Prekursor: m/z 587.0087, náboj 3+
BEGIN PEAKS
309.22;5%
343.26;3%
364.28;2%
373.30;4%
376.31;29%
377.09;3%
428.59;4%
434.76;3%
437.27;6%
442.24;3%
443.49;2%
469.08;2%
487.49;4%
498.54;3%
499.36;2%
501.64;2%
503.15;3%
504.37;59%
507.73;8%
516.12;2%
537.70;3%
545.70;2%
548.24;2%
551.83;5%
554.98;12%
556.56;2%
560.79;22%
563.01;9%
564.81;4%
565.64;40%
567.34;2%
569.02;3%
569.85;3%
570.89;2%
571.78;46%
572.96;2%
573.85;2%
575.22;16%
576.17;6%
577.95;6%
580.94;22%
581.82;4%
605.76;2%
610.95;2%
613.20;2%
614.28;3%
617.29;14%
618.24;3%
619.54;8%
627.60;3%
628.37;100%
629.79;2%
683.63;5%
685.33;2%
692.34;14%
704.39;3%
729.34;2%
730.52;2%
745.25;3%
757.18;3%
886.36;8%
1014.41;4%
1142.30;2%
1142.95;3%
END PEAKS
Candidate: (+229.16)-IVGNGSEQQLQK(+229.16)
Confidence: 0.99
Molecular formula: C70[13C]8H133N19[15N]2O24; Monoisotopic mass: 1758.0041 Da; Matched intensity: 63%; Species: Mus musculus; Stretches of unproven order: G3-N4, G5-E7
Ions assigned: 309.22 y3++, 343.26 b1+, 376.31 y1+, 437.27 y5++, 442.24 b2+, 504.37 y2+, 507.73 b8++, 563.01 b9-H2O++, 571.78 b9++, 573.85 y8++, 580.94 parent-H2O+++, 613.20 b4+, 617.29 y3+, 618.24 y3+ 13C, 619.54 b10-H2O++, 628.37 b10++, 692.34 b11++, 886.36 b7+, 1014.41 b8+

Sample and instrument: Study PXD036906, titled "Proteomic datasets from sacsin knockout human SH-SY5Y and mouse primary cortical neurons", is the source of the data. The origin of the sample is Mus musculus. Digest: trypsin. The fragmentation method was CID. Fragment m/z values are accurate only to about 0.5.